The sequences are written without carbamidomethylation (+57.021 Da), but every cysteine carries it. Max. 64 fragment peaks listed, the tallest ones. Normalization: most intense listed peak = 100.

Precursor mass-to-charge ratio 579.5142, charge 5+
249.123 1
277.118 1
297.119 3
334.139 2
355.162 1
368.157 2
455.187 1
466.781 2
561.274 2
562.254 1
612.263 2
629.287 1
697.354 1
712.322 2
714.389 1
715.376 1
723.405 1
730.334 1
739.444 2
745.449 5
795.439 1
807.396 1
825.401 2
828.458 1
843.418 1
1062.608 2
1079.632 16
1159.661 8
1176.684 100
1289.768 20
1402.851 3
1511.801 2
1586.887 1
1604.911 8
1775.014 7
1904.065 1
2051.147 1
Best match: EANASGVTLFEGLDSILPPSRPSGLPLR
Confidence in the match: 90%
PTMs: none | Molecular formula: C128H209N35O41 | Calculated mass: 2892.5345 Da | Precursor mass error: +0.0 ppm | Share of listed intensity explained: 93% | Bond coverage: 12 of 27 | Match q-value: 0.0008 | Residues the ladder does not order: E1-V7, G12-L13, P19-R21, P22-R28
Marked peaks: 249.123 = internal FE-CO, 277.118 = internal FE, 297.119 = b(3)-H2O, 334.139 = internal FEG, 368.157 = b(4)-H2O, 455.187 = b(5)-H2O, 612.263 = b(7)-NH3, 629.287 = b(7), 712.322 = b(8)-H2O, 730.334 = b(8), 739.444 = y(7), 745.449 = y(14)²⁺, 825.401 = b(9)-H2O, 843.418 = b(9), 1062.608 = y(10)-NH3, 1079.632 = y(10), 1159.661 = y(11)-NH3, 1176.684 = y(11), 1289.768 = y(12), 1402.851 = y(13), 1586.887 = y(15)-H2O, 1604.911 = y(15), 1775.014 = y(17), 1904.065 = y(18), 2051.147 = y(19)

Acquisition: Sampled organism(s): Nematostella vectensis. The proteins were cleaved with trypsin. Mass spectrometer used: Q Exactive. Multiply charged fragments may be listed at their singly charged m/z, since the data were charge-deconvoluted.